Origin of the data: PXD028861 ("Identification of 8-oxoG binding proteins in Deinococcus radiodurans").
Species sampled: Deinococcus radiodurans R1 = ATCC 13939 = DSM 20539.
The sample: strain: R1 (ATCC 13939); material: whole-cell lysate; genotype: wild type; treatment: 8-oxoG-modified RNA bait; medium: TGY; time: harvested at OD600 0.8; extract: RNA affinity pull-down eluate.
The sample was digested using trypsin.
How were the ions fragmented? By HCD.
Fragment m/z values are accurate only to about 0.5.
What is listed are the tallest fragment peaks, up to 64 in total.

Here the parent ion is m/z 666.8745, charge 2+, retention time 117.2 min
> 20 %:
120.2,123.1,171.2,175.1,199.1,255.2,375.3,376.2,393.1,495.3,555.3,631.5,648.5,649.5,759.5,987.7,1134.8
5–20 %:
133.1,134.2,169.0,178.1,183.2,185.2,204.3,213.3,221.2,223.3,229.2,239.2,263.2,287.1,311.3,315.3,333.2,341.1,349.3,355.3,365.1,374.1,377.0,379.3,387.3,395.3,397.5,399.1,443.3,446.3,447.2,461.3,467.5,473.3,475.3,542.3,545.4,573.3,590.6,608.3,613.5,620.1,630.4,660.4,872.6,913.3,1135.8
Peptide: VVFDLVDVLEGK
Assignment confidence: very strong
Alternative assignments: none in contention
Theoretical neutral mass: 1331.7337 Da
Intensity explained: 33%
Bonds covered: 9 of 11
From protein: Septum site-determining protein MinD (DR_0752, Q9RWB7)
Organism: Deinococcus radiodurans
Neutral mass: 1331.734 Da
Peak identities: 204.3 y2; 333.2 y3; 446.3 y4; 545.4 y5; 660.4 y6; 759.5 y7; 872.6 y8; 987.7 y9; 1134.8 y10; 199.1 b2; 461.3 b4; 443.3 b4-H2O; 171.2 a2; 120.2 imm(F); 1135.8 y10 isotope